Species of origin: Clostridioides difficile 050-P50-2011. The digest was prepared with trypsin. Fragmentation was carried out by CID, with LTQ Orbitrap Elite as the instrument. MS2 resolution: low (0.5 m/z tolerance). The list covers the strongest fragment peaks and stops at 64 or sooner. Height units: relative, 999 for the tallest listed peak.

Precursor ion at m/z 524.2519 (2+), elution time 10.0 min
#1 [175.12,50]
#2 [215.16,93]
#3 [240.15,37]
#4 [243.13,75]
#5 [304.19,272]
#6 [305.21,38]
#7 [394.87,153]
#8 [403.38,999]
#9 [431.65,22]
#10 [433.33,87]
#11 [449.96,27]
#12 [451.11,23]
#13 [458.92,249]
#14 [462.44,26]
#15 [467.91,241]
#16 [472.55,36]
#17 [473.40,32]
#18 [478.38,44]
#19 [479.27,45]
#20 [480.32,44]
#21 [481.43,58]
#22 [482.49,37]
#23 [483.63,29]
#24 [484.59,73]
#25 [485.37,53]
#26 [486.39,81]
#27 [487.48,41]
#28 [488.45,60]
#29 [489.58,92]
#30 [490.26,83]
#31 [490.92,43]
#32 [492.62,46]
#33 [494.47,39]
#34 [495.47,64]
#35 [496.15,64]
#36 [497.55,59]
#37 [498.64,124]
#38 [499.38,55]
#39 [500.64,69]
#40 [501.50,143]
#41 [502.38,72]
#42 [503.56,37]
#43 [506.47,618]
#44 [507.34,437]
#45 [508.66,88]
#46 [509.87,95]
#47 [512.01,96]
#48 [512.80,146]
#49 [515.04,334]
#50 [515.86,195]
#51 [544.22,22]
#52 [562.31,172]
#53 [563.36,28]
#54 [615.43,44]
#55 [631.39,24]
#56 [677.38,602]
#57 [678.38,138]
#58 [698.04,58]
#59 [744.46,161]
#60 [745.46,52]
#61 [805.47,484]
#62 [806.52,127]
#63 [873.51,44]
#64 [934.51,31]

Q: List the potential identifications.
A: LEKDEEER
Reliability: confident, 99%

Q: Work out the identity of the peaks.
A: 175.12 (y1); 304.19 (y2); 433.33 (y3); 562.31 (y4); 677.38 (y5); 805.47 (y6); 403.38 (y6 2+); 934.51 (y7); 467.91 (y7 2+); 243.13 (b2); 486.39 (b4); 615.43 (b5); 744.46 (b6); 873.51 (b7); 458.92 (y7-H2O 2+); 215.16 (a2); 515.04 (precursor-H2O 2+); 563.36 (y4 iso1); 678.38 (y5 iso1); 745.46 (b6 iso1); 806.52 (y6 iso1)

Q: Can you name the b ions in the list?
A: b2, b4, b5, b6 and b7.

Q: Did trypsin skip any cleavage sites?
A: missed=1; after K3.